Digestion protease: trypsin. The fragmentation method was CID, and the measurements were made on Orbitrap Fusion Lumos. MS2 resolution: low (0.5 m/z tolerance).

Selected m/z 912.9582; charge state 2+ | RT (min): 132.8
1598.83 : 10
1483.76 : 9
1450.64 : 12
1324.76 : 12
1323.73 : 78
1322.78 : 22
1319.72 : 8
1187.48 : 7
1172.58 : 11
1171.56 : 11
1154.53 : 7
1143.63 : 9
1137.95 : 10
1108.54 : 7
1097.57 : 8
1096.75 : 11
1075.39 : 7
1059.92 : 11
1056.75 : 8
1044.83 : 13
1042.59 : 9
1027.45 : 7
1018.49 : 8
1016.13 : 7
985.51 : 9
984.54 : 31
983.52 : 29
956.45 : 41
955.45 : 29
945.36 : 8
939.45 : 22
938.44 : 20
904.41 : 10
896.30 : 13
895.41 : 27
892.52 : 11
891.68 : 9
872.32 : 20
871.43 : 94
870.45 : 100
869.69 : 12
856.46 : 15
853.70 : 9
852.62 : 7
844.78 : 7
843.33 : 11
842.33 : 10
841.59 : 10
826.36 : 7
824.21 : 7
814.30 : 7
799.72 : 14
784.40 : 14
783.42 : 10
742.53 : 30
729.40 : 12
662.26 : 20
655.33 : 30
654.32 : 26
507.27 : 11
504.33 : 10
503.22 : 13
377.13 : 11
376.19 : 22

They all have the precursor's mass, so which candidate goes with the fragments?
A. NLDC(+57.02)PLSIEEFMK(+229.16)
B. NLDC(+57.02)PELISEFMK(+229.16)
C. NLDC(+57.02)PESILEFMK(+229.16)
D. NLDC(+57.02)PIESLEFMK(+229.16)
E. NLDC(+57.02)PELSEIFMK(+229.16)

B, sequence NLDC(+57.02)PELISEFMK(+229.16).

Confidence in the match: 99%
Fragment matches: 376.19 = y1, 503.22 = b4, 507.27 = y2, 654.32 = y3, 729.40 = b6, 783.42 = y4, 814.30 = a7, 824.21 = b7-H2O, 842.33 = b7, 870.45 = y5, 938.44 = b8-NH3, 955.45 = b8, 983.52 = y6, 1042.59 = b9, 1096.75 = y7, 1097.57 = y7 isotope, 1154.53 = b10-NH3, 1171.56 = b10, 1322.78 = y9